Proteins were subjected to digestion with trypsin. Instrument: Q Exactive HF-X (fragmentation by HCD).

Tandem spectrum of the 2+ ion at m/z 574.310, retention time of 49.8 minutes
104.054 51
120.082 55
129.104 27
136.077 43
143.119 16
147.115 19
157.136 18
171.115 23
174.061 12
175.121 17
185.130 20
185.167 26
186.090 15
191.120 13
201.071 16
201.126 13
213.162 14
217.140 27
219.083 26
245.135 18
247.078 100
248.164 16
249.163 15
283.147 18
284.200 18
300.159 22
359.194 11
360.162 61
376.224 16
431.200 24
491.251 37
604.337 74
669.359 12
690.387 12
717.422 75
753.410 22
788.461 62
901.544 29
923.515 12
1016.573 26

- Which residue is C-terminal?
  Residue: lysine (K).

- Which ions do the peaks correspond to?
  147.12 → y1
248.16 → y2
376.22 → y3
491.25 → y4
604.34 → y5
717.42 → y6
788.46 → y7
901.54 → y8
1016.57 → y9
247.08 → b2
360.16 → b3
431.20 → b4
129.10 → y1-H2O
359.19 → y3-NH3
219.08 → a2
157.14 → int. LA-CO
185.13 → int. LA
300.16 → int. DLA
104.05 → immonium M

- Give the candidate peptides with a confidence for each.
  MDLAIIDQTK
How sure: 99%

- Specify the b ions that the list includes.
  b2, b3 and b4.

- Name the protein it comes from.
  Endoribonuclease YbeY (ybeY, A0AB35G0E9, Leuconostoc gelidum), residues 1 to 10; it is shared, with other genes numbering 1.